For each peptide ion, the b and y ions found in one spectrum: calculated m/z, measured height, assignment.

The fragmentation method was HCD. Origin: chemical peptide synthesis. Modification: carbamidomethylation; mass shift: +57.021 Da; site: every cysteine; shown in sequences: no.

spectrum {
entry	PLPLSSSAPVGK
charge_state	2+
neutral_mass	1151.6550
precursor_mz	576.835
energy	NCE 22
m/e  Height  label
147.113  94  y1
204.134  145  y2
211.144  3889  b2
308.197  155  b3
400.255  267  y4
421.281  268  b4
471.293  82  y5
471.766  10000  y10++
508.313  120  b5
528.308  435  y11++
645.357  296  y7
682.377  99  b7
732.389  820  y8
753.414  103  b8
845.473  191  y9
942.525  4475  y10
}

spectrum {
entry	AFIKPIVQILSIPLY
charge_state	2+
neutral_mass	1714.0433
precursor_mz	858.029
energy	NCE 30
m/e  Height  label
182.081  189  y1
219.113  371  b2
295.165  1119  y2
332.197  268  b3
385.252  65  b7++
392.218  10000  y3
449.281  1312  b8++
460.292  98  b4
505.302  370  y4
505.823  1399  b9++
557.345  40  b5
562.366  375  b10++
605.882  464  b11++
670.429  300  b6
705.418  31  y6
769.497  644  b7
897.556  1648  b8
1010.640  839  b9
1123.724  564  b10
1210.756  734  b11
1323.840  1580  b12
}

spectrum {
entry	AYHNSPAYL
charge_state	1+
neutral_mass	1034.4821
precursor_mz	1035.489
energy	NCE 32
m/e  Height  label
295.165  939  y2
372.167  10000  b3
463.255  2913  y4
486.210  5708  b4
550.287  686  y5
573.242  7827  b5
670.294  1307  b6
741.331  1814  b7
801.389  2467  y7
904.395  1637  b8
}

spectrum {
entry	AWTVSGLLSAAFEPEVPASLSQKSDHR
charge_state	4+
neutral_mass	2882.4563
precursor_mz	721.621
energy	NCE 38
m/e  Height  label
175.119  3135  y1
258.124  3289  b2
312.178  10000  y2
359.171  991  b3
409.214  932  y11+++
429.215  464  y7++
514.237  852  y4
529.273  1036  y9++
564.791  804  y10++
602.293  587  b6
613.318  6445  y11++
642.332  1221  y5
662.852  1892  y12++
715.377  721  b7
770.390  1278  y6
775.900  3904  y14++
828.461  615  b8
857.422  2101  y7
970.506  823  y8
1057.538  621  y9
1128.576  1493  y10
1225.628  6870  y11
1324.697  665  y12
}

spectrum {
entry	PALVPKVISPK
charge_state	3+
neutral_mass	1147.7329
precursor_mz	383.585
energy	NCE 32
m/e  Height  label
147.113  5215  y1
169.097  6616  b2
244.166  10000  y2
282.181  8394  b3
331.198  8228  y3
381.250  4895  b4
384.753  6948  y7++
444.282  3831  y4
478.302  1714  b5
526.347  1168  y10++
543.350  5972  y5
671.445  2026  y6
768.498  5269  y7
}

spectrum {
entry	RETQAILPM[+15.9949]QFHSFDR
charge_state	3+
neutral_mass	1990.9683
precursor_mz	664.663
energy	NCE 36
m/e  Height  label
175.119  3372  y1
258.132  269  b4++
293.651  905  b5++
331.156  878  y5++
350.193  321  b6++
437.214  630  y3
515.257  2339  b4
524.246  3269  y4
542.237  419  y8++
586.294  10000  b5
590.764  1475  y9++
661.305  4456  y5
699.378  8618  b6
808.374  2439  y6
812.462  7104  b7
918.441  351  y15++
936.432  2532  y7
1056.551  258  b9
1180.520  665  y9
1184.609  234  b10
}

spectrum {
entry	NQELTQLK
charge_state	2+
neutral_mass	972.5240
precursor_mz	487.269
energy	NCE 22
m/e  Height  label
147.113  968  y1
243.109  5449  b2
260.197  967  y2
301.697  29  y5++
372.151  1727  b3
388.255  800  y3
430.248  1307  y7++
485.235  597  b4
489.303  3296  y4
586.283  212  b5
602.387  4536  y5
714.342  97  b6
731.430  10000  y6
827.426  235  b7
859.488  187  y7
}

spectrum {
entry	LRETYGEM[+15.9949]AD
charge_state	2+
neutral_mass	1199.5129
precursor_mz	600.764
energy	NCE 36
m/e  Height  label
134.045  1138  y1
205.082  1670  y2
270.192  609  b2
352.117  583  y3
360.687  180  b6++
399.235  360  b3
425.209  401  b7++
498.726  157  b8++
500.283  1148  b4
663.346  2460  b5
720.367  3142  b6
849.410  10000  b7
996.445  1202  b8
1067.483  52  b9
}

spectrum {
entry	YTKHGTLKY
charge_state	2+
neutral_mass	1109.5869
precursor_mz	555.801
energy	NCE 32
m/e  Height  label
182.081  3293  y1
265.118  1478  b2
310.176  5645  y2
393.213  906  b3
423.745  1801  y7++
465.264  10000  b8++
474.269  6494  y8++
581.329  2869  y5
587.294  747  b5
688.341  2106  b6
718.388  5776  y6
801.425  7129  b7
846.483  4434  y7
929.520  1120  b8
947.531  2893  y8
}